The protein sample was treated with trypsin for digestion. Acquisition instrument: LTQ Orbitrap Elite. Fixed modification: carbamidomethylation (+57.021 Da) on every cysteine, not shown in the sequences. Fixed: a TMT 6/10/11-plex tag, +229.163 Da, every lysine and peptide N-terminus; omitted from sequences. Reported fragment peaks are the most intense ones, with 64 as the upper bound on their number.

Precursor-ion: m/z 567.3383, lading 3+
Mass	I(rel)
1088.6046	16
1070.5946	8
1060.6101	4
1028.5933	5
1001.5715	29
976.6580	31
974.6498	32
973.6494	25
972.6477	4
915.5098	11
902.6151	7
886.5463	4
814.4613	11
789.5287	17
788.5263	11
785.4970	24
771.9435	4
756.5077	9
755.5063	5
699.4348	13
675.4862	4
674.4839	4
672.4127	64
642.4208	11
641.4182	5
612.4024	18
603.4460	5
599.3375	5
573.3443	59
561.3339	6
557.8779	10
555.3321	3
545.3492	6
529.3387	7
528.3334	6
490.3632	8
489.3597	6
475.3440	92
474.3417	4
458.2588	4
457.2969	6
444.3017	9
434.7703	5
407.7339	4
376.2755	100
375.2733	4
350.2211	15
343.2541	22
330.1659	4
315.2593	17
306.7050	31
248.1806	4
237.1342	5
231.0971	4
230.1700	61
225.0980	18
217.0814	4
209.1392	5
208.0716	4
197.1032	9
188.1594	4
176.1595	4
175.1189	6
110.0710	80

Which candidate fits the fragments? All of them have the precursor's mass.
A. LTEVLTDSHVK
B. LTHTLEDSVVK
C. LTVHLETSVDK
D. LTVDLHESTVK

A; LTEVLTDSHVK.

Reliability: 99%
Annotated peaks: {"y1": 376.2755, "y2": 475.3440, "imm(H)": 110.0710, "b4": 672.4127, "whole tag": 230.1700, "b3": 573.3443, "y3^2+": 306.7050, "b7": 1001.5715, "b5": 785.4970, "b1": 343.2541, "y3": 612.4024, "int SH": 225.0980, "a1": 315.2593, "b8": 1088.6046, "y4^2+": 350.2211, "y4": 699.4348, "y6": 915.5098, "y5": 814.4613, "int SH-CO": 197.1032, "b2": 444.3017, "b8-H2O": 1070.5946, "parent-H2O^3+": 561.3339, "a3": 545.3492, "int HV-CO": 209.1392, "int HV": 237.1342, "y7": 1028.5933, "int TEV": 330.1659, "b6": 886.5463, "y5^2+": 407.7339, "y6^2+": 458.2588, "int TE": 231.0971, "int TD": 217.0814, "a8": 1060.6101, "b3-H2O": 555.3321}